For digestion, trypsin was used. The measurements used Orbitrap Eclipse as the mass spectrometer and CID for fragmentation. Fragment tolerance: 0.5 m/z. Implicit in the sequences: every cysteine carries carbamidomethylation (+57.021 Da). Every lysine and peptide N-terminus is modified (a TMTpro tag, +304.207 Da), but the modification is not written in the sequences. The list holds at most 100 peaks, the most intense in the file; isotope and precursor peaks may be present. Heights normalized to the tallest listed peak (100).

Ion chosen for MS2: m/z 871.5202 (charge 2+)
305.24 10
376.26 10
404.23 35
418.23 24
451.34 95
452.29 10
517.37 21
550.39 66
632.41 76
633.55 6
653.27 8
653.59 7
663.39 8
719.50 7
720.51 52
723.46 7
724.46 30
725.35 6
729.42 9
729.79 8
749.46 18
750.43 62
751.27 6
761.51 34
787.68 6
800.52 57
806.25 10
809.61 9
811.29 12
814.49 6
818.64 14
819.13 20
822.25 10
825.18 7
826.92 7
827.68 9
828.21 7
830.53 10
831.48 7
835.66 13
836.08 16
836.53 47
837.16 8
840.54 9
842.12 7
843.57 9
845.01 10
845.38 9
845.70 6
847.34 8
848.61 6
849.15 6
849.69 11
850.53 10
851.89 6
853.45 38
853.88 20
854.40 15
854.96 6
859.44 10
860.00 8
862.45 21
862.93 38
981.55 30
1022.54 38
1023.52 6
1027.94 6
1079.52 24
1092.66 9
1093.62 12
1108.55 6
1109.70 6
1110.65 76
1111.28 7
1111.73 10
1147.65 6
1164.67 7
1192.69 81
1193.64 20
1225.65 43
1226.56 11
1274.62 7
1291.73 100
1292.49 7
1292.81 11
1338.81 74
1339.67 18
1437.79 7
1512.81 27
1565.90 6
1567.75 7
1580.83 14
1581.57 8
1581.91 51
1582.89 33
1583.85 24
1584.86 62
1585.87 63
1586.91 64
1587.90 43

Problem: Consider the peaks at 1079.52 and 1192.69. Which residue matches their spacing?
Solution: It works out to 113.17, which fits leucine or isoleucine (L/I) (residue mass 113.08).

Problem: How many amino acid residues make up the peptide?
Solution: The peptide has 10 residues.

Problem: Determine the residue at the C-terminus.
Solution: It is lysine (K).

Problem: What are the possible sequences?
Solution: VLDENFGIVK (almost certain, 99%)

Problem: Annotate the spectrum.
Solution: 1291.73 -> b_9, 451.34 -> y_1, 1192.69 -> b_8, 1110.65 -> y_7, 632.41 -> b_3, 1338.81 -> y_9, 550.39 -> y_2, 720.51 -> y_4, 1225.65 -> y_8, 1022.54 -> b_6, 862.93 -> prec-H2O^2, 404.23 -> b_1, 761.51 -> b_4, 981.55 -> y_6, 1079.52 -> b_7, 517.37 -> b_2, 1193.64 -> b_8 13C, 1339.67 -> y_9 13C, 1093.62 -> y_7-NH3, 1226.56 -> y_8 13C, 452.29 -> y_1 13C, 376.26 -> a_1, 1092.66 -> y_7-H2O, 663.39 -> y_3, 1274.62 -> b_9-NH3, 1164.67 -> a_8, 1023.52 -> b_6 13C, 633.55 -> b_3 13C

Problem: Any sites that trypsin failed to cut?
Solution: There are none.

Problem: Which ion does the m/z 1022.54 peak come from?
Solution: At m/z 1022.54: b_6, corresponding to the first 6 residues (VLDENF), charge 1+.

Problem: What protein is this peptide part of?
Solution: NAD-dependent glyceraldehyde-3-phosphate dehydrogenase (KY5_1871c, A0A291Q5A1), residues 164 to 173.